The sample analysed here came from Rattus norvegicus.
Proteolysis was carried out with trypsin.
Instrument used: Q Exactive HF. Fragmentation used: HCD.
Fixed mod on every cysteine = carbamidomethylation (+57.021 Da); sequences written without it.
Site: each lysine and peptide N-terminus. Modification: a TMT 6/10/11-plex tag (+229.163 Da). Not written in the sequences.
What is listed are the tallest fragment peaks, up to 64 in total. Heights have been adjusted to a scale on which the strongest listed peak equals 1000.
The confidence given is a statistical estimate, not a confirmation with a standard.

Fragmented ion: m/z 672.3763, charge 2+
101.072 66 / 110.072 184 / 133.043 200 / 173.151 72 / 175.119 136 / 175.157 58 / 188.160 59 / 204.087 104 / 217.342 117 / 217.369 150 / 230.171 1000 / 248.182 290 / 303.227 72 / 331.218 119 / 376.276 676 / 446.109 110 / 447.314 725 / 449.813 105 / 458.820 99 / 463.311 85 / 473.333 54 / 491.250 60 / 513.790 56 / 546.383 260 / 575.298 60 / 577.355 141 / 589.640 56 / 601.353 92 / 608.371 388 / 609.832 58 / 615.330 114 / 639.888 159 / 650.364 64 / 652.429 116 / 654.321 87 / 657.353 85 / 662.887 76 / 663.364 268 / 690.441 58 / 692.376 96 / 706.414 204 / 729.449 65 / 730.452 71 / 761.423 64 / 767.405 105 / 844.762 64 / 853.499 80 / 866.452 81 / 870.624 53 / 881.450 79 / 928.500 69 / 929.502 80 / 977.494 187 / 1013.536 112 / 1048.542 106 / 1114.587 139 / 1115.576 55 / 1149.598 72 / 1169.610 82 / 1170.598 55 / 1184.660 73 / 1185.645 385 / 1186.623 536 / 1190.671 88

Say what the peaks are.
{"Imm-C(cam)": 133.043, "cleaved tag": 230.171, "a1": 303.227, "b1": 331.218, "y1": 376.276, "y2": 463.311, "b2": 491.250, "y3": 577.355, "b3": 654.321, "parent-H2O++": 663.364, "y4": 690.441, "b4": 767.405, "y5": 853.499, "b5": 881.450, "y6": 1013.536}

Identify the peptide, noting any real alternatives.
1) TCYLNSK | very high

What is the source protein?
Transmembrane protein 45A (Tmem45a, M0R8F1), residues 37 to 43 (other genes whose proteins hold it: 1).

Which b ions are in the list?
b1, b2, b3, b4 and b5.

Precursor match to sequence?
Error +4.4 ppm vs. calculated m/z 672.3733.

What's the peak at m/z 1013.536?
mz=1013.536; ion=y6; description=the last 6 residues (CYLNSK), charge 1+